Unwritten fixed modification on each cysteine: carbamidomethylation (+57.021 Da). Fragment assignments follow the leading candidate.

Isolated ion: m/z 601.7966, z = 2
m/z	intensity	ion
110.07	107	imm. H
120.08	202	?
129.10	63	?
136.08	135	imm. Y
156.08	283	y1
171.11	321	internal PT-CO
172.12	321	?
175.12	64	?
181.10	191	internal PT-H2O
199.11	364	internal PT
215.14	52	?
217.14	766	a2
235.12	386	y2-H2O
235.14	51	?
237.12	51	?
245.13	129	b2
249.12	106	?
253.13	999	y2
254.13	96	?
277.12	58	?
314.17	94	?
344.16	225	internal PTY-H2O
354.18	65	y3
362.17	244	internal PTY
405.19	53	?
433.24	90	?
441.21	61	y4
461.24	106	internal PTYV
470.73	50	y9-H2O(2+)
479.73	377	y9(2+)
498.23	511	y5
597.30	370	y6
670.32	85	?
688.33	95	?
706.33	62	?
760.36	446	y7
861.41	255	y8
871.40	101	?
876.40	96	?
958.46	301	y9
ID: MLPTYVGSTPH [99%]
Chemical formula: C54H83N13O16S
Calculated mass: 1201.5801 Da
Error: -1.2 ppm
Source protein: Hexokinase-3 (HK3, P52790)
Residues: 74-84
Organism: Homo sapiens
Observed mass: 1201.579 Da

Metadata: Sample source (organism): Homo sapiens. How were the ions fragmented? By HCD.